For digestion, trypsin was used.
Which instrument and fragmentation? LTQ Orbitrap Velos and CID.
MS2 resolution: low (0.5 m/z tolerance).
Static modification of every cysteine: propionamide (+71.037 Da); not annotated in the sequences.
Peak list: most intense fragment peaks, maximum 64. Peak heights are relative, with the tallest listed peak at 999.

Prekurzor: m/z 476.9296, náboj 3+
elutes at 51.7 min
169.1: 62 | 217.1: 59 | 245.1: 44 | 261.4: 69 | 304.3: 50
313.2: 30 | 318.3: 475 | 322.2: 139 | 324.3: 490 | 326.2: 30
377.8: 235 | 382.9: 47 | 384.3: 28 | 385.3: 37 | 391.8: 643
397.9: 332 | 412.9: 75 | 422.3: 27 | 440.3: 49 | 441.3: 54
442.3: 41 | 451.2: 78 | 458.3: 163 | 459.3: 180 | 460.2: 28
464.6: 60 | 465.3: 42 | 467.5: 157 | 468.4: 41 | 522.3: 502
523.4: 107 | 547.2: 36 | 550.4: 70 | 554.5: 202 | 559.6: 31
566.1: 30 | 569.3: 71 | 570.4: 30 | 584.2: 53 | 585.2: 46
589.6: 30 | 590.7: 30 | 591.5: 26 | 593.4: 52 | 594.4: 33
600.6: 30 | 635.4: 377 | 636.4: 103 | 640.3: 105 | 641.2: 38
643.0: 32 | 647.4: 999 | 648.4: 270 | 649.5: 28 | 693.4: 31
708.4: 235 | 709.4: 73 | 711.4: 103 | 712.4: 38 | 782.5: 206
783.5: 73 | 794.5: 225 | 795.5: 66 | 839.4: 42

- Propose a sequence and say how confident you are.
  RLDHIFPVEFR
Confidence in the match: 99%
Alternatives: nothing close

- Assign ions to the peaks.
  y5: 647.4
b6^2: 391.8
b4: 522.3
y5^2: 324.3
b5^2: 318.3
b5: 635.4
y6^2: 397.9
y5 M+1: 648.4
y6: 794.5
b6: 782.5
b9^2: 554.5
y2: 322.2
b4 M+1: 523.4
b5 M+1: 636.4
y3: 451.2
b6 M+1: 783.5
y4: 550.4
y6 M+1: 795.5
b7^2: 440.3
b3: 385.3